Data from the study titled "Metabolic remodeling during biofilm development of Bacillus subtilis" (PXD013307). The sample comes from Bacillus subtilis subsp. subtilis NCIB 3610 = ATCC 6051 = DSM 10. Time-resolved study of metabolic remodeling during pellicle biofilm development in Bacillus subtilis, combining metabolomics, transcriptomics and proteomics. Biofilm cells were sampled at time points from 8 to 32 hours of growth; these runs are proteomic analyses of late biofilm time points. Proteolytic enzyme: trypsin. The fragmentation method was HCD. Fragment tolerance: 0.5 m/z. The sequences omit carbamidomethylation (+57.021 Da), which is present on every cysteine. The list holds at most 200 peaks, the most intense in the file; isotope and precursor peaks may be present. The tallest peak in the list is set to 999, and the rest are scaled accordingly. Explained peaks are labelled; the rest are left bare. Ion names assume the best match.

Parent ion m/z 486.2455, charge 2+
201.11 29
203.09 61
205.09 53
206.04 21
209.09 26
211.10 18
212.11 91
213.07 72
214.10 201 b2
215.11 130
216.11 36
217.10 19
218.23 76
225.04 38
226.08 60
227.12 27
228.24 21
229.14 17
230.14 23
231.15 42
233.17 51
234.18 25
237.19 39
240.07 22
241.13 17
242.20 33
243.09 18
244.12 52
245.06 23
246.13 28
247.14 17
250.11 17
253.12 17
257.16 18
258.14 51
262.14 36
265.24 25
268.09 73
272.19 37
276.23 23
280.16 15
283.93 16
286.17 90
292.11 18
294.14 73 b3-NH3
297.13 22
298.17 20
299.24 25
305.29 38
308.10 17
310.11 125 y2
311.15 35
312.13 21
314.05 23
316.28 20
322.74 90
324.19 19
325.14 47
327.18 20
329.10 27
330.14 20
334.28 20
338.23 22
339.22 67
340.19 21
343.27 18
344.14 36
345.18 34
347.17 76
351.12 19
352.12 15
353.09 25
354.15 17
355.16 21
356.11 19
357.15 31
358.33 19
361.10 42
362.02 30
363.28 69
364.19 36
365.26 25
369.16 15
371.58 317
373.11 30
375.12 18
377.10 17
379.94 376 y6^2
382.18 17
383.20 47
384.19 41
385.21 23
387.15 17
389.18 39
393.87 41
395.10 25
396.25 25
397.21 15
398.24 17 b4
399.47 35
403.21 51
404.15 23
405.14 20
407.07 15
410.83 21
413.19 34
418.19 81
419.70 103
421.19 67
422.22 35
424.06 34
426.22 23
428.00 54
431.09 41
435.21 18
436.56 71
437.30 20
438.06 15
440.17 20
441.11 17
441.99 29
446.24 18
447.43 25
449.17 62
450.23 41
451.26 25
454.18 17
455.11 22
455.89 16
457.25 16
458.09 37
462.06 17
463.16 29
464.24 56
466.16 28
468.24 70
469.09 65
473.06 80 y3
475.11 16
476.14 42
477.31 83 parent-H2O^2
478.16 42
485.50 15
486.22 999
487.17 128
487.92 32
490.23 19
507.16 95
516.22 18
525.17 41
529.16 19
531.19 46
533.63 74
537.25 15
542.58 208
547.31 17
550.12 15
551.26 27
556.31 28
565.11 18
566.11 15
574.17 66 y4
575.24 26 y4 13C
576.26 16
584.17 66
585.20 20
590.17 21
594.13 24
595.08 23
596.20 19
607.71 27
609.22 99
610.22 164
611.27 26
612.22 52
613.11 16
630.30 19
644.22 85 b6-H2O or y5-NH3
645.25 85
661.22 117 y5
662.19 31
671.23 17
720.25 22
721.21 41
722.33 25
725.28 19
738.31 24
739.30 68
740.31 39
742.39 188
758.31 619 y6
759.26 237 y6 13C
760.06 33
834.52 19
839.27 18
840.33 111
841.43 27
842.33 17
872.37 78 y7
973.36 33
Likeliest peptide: VNPSTYYK (99%)
Chemical formula: C45H66N10O14; Error: +0.5 ppm; Cleavages seen: 6 of 7; Protein: O-acetylserine dependent cystathionine beta-synthase (mccA, O05393); Location: 149-156; Species: Bacillus subtilis; Order not fixed by the main ion series: Y7-K8